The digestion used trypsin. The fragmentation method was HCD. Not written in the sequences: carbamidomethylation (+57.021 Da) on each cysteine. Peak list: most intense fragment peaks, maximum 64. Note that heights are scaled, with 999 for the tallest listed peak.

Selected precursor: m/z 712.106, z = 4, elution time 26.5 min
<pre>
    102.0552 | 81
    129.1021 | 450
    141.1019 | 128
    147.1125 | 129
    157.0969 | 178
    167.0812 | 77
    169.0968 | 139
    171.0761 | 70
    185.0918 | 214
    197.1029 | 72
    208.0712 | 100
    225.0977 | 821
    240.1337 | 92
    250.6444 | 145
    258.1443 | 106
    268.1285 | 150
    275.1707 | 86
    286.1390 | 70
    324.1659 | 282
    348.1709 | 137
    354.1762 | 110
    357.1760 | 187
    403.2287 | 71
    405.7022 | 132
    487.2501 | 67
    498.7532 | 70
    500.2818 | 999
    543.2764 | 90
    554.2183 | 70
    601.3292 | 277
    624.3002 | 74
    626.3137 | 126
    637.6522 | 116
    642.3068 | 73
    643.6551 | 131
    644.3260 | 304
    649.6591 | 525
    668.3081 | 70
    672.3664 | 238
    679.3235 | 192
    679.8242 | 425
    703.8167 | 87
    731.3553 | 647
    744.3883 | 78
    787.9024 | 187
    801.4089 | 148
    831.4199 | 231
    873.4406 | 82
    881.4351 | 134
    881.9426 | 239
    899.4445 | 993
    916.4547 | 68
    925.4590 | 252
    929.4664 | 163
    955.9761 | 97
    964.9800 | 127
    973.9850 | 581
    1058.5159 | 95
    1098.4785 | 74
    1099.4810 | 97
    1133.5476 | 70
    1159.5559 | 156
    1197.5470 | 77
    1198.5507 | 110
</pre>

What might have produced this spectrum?
KEVDATSPAPSTSSTVKTEGAEATPGAQK
Probability correct: 0.99
Alternative assignments: -

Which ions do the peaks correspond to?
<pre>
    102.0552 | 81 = Imm-E
    129.1021 | 450 = y1-18
    141.1019 | 128 = internal PA-28
    147.1125 | 129 = y1
    157.0969 | 178 = internal SP-28
    167.0812 | 77 = internal SP-18
    169.0968 | 139 = internal PA
    171.0761 | 70 = n/a
    185.0918 | 214 = internal SP
    197.1029 | 72 = n/a
    208.0712 | 100 = n/a
    225.0977 | 821 = n/a
    240.1337 | 92 = b2-18
    250.6444 | 145 = y5^2
    258.1443 | 106 = b2
    268.1285 | 150 = n/a
    275.1707 | 86 = y2
    286.1390 | 70 = internal VDA
    324.1659 | 282 = n/a
    348.1709 | 137 = n/a
    354.1762 | 110 = internal PGAQ
    357.1760 | 187 = b7-18^2
    403.2287 | 71 = y4
    405.7022 | 132 = b8-18^2
    487.2501 | 67 = n/a
    498.7532 | 70 = b10^2
    500.2818 | 999 = y5
    543.2764 | 90 = b5
    554.2183 | 70 = n/a
    601.3292 | 277 = y6
    624.3002 | 74 = n/a
    626.3137 | 126 = b6-18
    637.6522 | 116 = n/a
    642.3068 | 73 = n/a
    643.6551 | 131 = n/a
    644.3260 | 304 = b6
    649.6591 | 525 = y20^3
    668.3081 | 70 = n/a
    672.3664 | 238 = y7
    679.3235 | 192 = n/a
    679.8242 | 425 = b14^2
    703.8167 | 87 = n/a
    731.3553 | 647 = b7
    744.3883 | 78 = y15^2
    787.9024 | 187 = y16^2
    801.4089 | 148 = y8
    831.4199 | 231 = y17^2
    873.4406 | 82 = n/a
    881.4351 | 134 = b9-18
    881.9426 | 239 = y18^2
    899.4445 | 993 = b9
    916.4547 | 68 = y19-18^2
    925.4590 | 252 = y19^2
    929.4664 | 163 = y10
    955.9761 | 97 = n/a
    964.9800 | 127 = y20-18^2
    973.9850 | 581 = y20^2
    1058.5159 | 95 = y11
    1098.4785 | 74 = n/a
    1099.4810 | 97 = n/a
    1133.5476 | 70 = n/a
    1159.5559 | 156 = y12
    1197.5470 | 77 = n/a
    1198.5507 | 110 = n/a
</pre>

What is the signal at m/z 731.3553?
At m/z 731.3553 the ion is b7, which denotes the first 7 residues (KEVDATS), charge 1+.

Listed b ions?
b2, b5, b6, b7, b9, b10 and b14.